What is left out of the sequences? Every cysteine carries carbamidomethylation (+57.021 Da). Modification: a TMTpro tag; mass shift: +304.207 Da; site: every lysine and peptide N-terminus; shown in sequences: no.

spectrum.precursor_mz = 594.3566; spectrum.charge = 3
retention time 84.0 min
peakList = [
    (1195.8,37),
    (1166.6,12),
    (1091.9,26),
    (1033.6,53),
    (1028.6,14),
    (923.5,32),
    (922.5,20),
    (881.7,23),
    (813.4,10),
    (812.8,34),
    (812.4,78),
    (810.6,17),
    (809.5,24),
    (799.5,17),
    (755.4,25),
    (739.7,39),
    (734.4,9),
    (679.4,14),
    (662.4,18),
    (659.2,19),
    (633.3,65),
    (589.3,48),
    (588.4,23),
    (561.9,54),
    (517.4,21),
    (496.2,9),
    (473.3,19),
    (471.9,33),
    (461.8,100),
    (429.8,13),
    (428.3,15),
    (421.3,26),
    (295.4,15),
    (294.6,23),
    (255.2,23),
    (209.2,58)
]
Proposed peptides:
#1 GFTAAGILSAHK 90%
Modified residues: only the fixed ones | Elemental formula: C69[13C]14H135N17[15N]4O21 | Mass error: -0.7 ppm | Intensity explained: 28% | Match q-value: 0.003 | Order not fixed by the main ion series: G1-F2, T3-G6, L8-S9, H11-K12
Interpreted peaks: 255.2 b2 2+ | 294.6 y2 2+ | 461.8 b7 2+ | 561.9 b9 2+ | 588.4 y2 | 659.2 y3 | 734.4 b5-H2O | 809.5 b6 | 922.5 b7

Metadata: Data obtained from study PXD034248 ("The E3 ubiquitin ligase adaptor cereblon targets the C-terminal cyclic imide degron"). Species: Homo sapiens. Peptides were produced with trypsin as the protease. The technique used to fragment the peptides was CID. Fragment m/z values are accurate only to about 0.5.